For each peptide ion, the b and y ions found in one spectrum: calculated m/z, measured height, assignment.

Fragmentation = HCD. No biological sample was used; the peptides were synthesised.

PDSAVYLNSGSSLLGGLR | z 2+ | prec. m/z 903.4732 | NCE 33
175.119:107 (y1)
213.087:269 (b2)
288.203:7 (y2)
300.119:461 (b3)
345.224:32 (y3)
371.156:788 (b4)
402.246:156 (y4)
470.225:413 (b5)
515.330:85 (y5)
628.414:41 (y6)
633.288:212 (b6)
715.446:83 (y7)
746.372:59 (b7)
802.478:80 (y8)
859.500:310 (y9)
946.532:469 (y10)
1060.575:948 (y11)
1173.659:730 (y12)
1336.722:1000 (y13)
1435.790:194 (y14)
1506.828:39 (y15)
1593.859:35 (y16)
1708.886:16 (y17)

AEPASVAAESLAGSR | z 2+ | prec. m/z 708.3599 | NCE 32
175.119:77 (y1)
201.087:119 (b2)
262.151:17 (y2)
298.140:71 (b3)
319.172:81 (y3)
369.177:49 (b4)
390.210:94 (y4)
456.209:27 (b5)
503.294:59 (y5)
555.277:29 (b6)
590.326:254 (y6)
608.320:439 (y13^2)
626.314:42 (b7)
719.368:245 (y7)
790.405:598 (y8)
861.442:1000 (y9)
960.511:303 (y10)
1047.543:551 (y11)
1118.580:182 (y12)
1215.633:239 (y13)

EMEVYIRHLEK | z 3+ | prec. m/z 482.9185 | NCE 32
147.113:288 (y1)
261.090:77 (b2)
276.155:177 (y2)
341.703:63 (y5^2)
389.239:102 (y3)
398.245:190 (y6^2)
479.777:1000 (y7^2)
526.298:85 (y4)
529.311:630 (y8^2)
586.300:22 (b9^2)
593.833:746 (y9^2)
650.821:27 (b10^2)
659.353:138 (y10^2)
682.399:157 (y5)
795.484:146 (y6)
958.547:208 (y7)
1057.615:23 (y8)

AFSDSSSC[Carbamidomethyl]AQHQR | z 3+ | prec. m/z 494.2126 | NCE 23
219.113:116 (b2)
303.178:11 (y2)
306.145:13 (b3)
440.236:14 (y3)
443.701:15 (y7^2)
487.217:41 (y8^2)
530.733:101 (y9^2)
568.295:7 (y4)
588.247:115 (y10^2)
631.763:1000 (y11^2)
639.332:10 (y5)
705.297:31 (y12^2)

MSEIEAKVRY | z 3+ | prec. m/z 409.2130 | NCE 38
182.081:81 (y1)
219.080:38 (b2)
283.176:48 (y4^2)
318.695:75 (y5^2)
338.182:258 (y2)
348.122:23 (b3)
383.216:30 (y6^2)
395.194:20 (b7^2)
437.251:492 (y3)
439.758:84 (y7^2)
504.280:15 (y8^2)
565.346:387 (y4)
636.383:972 (y5)
765.425:1000 (y6)
878.509:347 (y7)

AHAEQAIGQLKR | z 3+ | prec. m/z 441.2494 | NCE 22
175.119:37 (y1)
208.653:6 (y3^2)
209.103:376 (b2)
269.124:31 (b5^2)
272.682:10 (y4^2)
280.140:51 (b3)
301.193:100 (y5^2)
303.214:30 (y2)
304.643:67 (b6^2)
357.735:64 (y6^2)
361.185:35 (b7^2)
389.696:10 (b8^2)
393.253:21 (y7^2)
409.183:19 (b4)
416.298:59 (y3)
453.725:5 (b9^2)
457.283:56 (y8^2)
510.267:6 (b10^2)
521.804:113 (y9^2)
537.242:77 (b5)
544.357:58 (y4)
557.322:1000 (y10^2)
601.378:403 (y5)
608.279:325 (b6)
625.852:21 (y11^2)
714.462:51 (y6)
721.363:33 (b7)
778.384:9 (b8)
785.499:21 (y7)
913.558:10 (y8)
1019.527:6 (b10)